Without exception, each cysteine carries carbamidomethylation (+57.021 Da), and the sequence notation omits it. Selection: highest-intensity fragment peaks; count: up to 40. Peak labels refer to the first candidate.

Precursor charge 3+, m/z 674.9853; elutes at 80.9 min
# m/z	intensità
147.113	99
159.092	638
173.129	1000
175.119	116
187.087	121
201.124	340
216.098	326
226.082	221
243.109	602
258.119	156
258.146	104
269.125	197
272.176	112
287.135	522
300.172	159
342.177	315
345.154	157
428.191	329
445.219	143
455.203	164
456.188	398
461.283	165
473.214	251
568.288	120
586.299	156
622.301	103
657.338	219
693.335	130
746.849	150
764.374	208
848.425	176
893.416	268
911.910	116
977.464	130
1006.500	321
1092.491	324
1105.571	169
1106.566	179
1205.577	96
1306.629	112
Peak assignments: 147.113 -> y1 +K, 461.283 -> y4 +SAR, 848.425 -> y8, 977.464 -> y9 +E, 1092.491 -> y10 +D, 1205.577 -> y11 +I, 1306.629 -> y12 +T, 746.849 -> y14++ +GE, 911.910 -> y17++ +GSW, 201.124 -> b2 +SL, 258.146 -> b3 +G, 173.129 -> a2, 159.092 -> Imm-W
Leading candidate: SLGSWGETIDESNADSARK
Estimated probability: 99%
PTMs: none
Formula: C83H131N25O34
Monoisotopic mass: 2021.9290 Da
Share of listed intensity explained: 36%
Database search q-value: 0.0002
From protein: 2-hydroxyacyl-CoA lyase 2 (T26C12.1, O61856)
Protein positions: 588-606

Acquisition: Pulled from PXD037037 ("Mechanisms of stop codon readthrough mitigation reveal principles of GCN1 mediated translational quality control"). Species listed for the study: Caenorhabditis elegans and Homo sapiens. Protein cleavage by trypsin. Recorded with HCD fragmentation (instrument: Q Exactive HF).